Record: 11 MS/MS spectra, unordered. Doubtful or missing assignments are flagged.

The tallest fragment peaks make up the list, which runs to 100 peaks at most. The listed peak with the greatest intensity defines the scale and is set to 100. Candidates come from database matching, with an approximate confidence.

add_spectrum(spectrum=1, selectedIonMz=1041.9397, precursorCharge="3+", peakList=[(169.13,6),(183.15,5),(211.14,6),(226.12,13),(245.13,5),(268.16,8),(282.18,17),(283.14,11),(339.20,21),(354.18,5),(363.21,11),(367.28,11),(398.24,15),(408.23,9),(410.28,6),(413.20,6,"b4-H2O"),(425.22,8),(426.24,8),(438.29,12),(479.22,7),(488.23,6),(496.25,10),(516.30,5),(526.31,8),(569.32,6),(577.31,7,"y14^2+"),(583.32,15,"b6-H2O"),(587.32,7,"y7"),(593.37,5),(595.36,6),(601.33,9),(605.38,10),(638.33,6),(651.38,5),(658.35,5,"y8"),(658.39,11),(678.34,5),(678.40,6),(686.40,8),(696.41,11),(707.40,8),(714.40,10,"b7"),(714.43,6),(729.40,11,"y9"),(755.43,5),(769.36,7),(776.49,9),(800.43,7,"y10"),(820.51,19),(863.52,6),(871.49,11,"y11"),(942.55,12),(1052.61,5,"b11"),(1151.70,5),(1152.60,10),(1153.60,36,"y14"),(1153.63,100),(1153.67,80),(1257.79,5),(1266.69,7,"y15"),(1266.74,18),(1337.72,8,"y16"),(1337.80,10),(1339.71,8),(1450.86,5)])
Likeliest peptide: ETSLLGLPVAAVPGALSPLAIPNAAAAAAAAAAGR
Est. probability: 0.90
Modifications: none
Monoisotopic mass: 3122.7452 Da
Error: +16.7 ppm
Intensity explained: 18%
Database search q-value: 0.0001
Protein: Isoform 3 of Polypyrimidine tract-binding protein 2 (PTBP2, Q9UKA9-3)

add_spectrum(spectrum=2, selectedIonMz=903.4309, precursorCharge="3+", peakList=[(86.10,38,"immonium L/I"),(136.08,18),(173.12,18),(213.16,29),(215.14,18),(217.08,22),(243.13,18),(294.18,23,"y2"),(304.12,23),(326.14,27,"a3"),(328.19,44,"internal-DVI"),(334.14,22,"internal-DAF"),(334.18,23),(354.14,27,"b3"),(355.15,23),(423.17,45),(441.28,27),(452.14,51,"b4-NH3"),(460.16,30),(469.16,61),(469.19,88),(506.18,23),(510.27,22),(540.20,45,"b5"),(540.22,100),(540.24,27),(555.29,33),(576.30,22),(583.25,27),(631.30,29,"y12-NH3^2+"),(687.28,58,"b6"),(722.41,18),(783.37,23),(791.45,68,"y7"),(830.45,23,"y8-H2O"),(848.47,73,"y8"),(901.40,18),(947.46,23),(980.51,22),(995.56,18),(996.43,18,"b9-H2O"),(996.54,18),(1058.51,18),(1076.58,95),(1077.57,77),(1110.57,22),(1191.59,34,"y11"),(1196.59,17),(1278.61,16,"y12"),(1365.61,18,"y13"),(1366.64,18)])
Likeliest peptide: [Gln->pyro-Glu]-QNQDAFDVIITDSSDPMGPAESLFK
Est. probability: 0.90
Modifications: cyclisation to pyroglutamate on the N-terminus
Monoisotopic mass: 2707.2323 Da
Error: +14.2 ppm
Intensity explained: 36%
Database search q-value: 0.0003
Protein: Spermidine synthase (SRM, P19623)

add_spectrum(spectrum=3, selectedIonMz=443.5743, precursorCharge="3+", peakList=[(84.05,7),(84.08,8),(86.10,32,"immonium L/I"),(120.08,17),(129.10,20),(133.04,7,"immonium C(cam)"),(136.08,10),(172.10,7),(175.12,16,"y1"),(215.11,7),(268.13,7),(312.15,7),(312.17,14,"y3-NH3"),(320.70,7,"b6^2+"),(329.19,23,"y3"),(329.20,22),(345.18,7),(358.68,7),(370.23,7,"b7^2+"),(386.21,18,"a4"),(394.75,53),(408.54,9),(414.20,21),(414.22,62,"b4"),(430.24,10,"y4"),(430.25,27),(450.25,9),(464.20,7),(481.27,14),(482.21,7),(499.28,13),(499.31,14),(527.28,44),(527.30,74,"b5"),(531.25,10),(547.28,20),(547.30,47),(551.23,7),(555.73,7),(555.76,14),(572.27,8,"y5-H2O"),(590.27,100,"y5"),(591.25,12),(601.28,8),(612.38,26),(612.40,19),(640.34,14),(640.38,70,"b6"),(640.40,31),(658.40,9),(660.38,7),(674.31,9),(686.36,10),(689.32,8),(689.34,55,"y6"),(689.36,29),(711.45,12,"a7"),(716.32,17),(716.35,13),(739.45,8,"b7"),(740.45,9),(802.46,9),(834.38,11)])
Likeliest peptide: RGAEIIVC[Carbamidomethyl]TPGR
Est. probability: 0.99
Modifications: carbamidomethylation on C8
Monoisotopic mass: 1327.7031 Da
Error: -1.5 ppm
Intensity explained: 43%
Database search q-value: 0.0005
Protein: Probable ATP-dependent RNA helicase DDX46 (DDX46, Q7L014)

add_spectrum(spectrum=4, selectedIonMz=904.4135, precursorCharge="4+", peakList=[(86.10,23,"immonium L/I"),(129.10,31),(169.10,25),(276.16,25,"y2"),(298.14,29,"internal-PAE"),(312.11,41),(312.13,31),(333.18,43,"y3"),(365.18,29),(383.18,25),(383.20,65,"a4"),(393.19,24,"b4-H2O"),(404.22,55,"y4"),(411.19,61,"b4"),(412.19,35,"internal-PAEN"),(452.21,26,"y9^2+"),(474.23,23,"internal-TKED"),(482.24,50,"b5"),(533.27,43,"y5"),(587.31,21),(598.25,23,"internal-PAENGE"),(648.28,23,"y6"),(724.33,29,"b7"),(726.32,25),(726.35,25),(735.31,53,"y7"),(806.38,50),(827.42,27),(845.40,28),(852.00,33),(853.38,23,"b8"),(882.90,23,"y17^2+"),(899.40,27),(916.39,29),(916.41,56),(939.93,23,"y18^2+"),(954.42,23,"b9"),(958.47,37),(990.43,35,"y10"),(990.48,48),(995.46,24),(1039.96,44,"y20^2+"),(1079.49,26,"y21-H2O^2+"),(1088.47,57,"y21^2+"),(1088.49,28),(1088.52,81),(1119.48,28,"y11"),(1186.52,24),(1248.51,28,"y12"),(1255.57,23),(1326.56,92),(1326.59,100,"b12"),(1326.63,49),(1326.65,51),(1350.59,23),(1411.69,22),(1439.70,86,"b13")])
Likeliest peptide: [Gln->pyro-Glu]-QAEVANQETKEDLPAENGETKTEESPASDEAGEK
Est. probability: 0.99
Modifications: cyclisation to pyroglutamate on the N-terminus
Monoisotopic mass: 3613.6027 Da
Error: +6.1 ppm
Intensity explained: 53%
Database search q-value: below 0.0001
Protein: Non-histone chromosomal protein HMG-14 (HMGN1, P05114)

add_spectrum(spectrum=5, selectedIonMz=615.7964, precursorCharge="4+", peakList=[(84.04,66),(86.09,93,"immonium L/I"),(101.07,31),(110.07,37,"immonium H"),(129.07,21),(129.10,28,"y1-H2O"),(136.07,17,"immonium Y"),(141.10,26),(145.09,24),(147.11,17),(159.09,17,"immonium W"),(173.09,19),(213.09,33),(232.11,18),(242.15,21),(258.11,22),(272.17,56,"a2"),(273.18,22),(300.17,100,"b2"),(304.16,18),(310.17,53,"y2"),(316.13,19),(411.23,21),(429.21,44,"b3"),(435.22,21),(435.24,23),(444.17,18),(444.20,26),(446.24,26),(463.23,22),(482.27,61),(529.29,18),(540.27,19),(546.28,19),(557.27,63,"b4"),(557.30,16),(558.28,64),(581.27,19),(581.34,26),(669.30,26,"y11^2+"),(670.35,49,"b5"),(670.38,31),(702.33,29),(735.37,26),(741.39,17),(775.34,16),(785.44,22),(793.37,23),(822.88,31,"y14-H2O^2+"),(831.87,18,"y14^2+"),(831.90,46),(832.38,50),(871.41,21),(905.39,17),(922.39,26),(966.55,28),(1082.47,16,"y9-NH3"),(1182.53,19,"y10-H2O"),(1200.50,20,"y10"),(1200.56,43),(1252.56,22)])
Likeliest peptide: IWEQIQPDLHTNDEC[Carbamidomethyl]VATYK
Est. probability: 0.90
Modifications: carbamidomethylation on C15
Monoisotopic mass: 2459.1427 Da
Error: +5.6 ppm
Intensity explained: 37%
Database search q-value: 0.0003
Protein: Aminoacyl tRNA synthase complex-interacting multifunctional protein 1 (AIMP1, Q12904)

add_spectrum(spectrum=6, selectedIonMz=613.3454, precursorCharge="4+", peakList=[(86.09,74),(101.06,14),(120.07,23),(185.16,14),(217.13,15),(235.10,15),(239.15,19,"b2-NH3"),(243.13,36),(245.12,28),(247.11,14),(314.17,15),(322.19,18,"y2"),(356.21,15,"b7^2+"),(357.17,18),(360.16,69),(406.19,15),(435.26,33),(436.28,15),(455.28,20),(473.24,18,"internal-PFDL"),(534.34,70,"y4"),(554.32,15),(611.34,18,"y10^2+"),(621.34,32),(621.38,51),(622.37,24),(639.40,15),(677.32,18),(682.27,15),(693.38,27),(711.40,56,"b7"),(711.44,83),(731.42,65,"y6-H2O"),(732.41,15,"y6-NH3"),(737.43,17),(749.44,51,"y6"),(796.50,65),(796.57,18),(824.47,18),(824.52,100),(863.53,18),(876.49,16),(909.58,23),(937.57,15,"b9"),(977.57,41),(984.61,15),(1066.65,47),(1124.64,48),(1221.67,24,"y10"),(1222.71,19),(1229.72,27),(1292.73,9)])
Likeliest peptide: VRVPTTGIIEYPFDLQSVIFR
Est. probability: 0.90
Modifications: none
Monoisotopic mass: 2449.3369 Da
Error: +6.3 ppm
Intensity explained: 25%
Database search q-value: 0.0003
Protein: Guanine nucleotide-binding protein G(q) subunit alpha (GNAQ, P50148)

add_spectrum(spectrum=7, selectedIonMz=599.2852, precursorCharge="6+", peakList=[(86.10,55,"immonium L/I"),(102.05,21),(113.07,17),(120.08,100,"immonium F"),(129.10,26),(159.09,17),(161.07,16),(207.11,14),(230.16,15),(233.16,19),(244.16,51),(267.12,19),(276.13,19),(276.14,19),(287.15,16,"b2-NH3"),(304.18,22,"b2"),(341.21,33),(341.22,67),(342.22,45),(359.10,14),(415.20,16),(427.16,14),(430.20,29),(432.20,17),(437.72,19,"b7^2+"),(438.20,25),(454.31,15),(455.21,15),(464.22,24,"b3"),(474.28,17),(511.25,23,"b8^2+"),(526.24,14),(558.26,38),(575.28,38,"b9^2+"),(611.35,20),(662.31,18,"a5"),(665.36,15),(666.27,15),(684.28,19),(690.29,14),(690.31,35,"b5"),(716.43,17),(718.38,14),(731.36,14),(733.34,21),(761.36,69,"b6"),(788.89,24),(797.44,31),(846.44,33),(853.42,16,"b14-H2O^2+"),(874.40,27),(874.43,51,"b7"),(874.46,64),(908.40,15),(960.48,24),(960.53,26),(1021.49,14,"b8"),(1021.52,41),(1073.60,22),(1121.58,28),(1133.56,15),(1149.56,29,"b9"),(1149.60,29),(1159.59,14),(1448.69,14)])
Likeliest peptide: FRC[Carbamidomethyl]PEALFQPC[Carbamidomethyl]FLGM[Oxidation]ESC[Carbamidomethyl]GIHKTTFNSIVK
Est. probability: 0.60
Lower-ranked matches: anything else, 0.40

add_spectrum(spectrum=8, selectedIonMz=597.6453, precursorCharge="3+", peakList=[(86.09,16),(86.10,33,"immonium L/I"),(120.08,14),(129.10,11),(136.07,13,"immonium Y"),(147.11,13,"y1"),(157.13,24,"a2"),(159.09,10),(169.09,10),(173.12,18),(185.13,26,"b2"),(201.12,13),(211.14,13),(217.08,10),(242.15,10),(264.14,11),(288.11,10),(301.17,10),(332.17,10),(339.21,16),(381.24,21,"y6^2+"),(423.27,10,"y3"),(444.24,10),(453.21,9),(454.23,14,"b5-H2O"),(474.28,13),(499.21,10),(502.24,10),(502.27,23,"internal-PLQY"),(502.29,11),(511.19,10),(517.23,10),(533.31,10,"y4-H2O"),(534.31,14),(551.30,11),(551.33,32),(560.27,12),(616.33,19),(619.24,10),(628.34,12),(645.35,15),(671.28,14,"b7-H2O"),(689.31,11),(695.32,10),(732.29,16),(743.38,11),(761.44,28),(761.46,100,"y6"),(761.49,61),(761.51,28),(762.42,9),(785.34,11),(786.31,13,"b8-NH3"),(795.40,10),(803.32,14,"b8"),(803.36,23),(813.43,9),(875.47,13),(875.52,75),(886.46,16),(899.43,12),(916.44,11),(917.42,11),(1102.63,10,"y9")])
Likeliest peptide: ALTDAGC[Carbamidomethyl]NLNPLQYIK
Est. probability: 0.90
Modifications: carbamidomethylation on C7
Monoisotopic mass: 1789.9033 Da
Error: +6.0 ppm
Intensity explained: 31%
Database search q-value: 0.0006
Protein: Sec1 family domain-containing protein 1 (SCFD1, Q8WVM8)

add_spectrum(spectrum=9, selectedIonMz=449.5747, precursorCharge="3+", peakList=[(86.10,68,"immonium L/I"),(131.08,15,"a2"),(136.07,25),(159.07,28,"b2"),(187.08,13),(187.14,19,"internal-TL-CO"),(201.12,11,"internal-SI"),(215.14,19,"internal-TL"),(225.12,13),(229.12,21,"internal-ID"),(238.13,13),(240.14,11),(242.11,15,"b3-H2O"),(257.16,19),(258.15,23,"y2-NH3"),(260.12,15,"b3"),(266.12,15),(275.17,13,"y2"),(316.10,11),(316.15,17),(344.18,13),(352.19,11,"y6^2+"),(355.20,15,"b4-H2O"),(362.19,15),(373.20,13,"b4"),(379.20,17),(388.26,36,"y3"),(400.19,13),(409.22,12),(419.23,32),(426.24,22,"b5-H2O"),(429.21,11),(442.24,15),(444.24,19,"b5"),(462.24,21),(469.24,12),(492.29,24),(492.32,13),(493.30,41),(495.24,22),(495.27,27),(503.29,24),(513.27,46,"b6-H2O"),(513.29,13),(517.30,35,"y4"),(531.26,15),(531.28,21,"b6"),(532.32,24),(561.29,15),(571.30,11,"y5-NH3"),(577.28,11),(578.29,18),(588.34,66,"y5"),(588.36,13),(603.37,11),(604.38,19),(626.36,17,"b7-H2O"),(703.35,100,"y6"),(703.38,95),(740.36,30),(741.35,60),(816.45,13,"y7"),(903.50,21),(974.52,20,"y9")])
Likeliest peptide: SATLASIDAELQK
Est. probability: 0.99
Modifications: none
Monoisotopic mass: 1345.7089 Da
Error: -4.9 ppm
Intensity explained: 47%
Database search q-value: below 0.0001
Protein: Kinesin-1 heavy chain (KIF5B, P33176)

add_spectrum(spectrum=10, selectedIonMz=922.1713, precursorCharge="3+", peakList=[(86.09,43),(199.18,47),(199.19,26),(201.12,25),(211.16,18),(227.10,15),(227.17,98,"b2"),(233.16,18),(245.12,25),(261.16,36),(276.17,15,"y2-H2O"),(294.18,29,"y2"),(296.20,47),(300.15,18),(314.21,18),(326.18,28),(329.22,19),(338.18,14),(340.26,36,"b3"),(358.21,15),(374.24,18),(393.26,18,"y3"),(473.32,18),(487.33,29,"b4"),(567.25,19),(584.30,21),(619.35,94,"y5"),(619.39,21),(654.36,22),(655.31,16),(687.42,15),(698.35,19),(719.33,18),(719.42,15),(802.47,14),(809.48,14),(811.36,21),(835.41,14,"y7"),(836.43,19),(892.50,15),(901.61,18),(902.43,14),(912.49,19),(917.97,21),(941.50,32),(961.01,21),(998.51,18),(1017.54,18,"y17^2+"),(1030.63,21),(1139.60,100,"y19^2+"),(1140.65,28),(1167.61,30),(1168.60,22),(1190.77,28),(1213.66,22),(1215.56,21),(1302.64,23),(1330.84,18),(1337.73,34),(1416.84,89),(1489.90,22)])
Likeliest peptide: LLLFPFLSPQRDPEIYTDPEVFK
Est. probability: 0.90
Modifications: none
Monoisotopic mass: 2763.4524 Da
Error: +14.4 ppm
Intensity explained: 27%
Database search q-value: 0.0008
Protein: Prostacyclin synthase (PTGIS, Q16647)

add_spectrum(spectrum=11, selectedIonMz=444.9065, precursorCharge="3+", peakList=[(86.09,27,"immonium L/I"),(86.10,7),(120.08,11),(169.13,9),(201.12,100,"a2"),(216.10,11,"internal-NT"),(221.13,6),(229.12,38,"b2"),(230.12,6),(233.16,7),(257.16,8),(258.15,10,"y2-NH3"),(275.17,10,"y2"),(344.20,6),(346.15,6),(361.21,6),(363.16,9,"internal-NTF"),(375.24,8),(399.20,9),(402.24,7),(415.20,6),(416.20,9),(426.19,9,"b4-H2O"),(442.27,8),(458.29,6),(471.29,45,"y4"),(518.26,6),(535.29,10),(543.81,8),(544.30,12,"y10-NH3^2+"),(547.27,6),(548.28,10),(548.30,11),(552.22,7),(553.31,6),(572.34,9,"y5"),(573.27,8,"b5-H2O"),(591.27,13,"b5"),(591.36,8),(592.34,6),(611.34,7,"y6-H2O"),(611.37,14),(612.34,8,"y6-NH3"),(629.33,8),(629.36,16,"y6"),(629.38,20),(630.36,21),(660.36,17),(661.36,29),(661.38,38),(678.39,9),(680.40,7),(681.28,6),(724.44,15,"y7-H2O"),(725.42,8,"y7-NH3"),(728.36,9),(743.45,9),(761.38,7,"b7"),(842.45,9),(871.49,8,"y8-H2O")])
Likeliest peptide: DINTFLGTPVQK
Est. probability: 0.99
Modifications: none
Monoisotopic mass: 1331.7085 Da
Error: -8.1 ppm
Intensity explained: 48%
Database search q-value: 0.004
Protein: Proliferation marker protein Ki-67 (MKI67, P46013)

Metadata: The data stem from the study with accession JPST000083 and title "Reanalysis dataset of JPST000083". The sample was obtained from Homo sapiens. The proteins underwent trypsin digestion. Instrument for these spectra: TripleTOF 5600.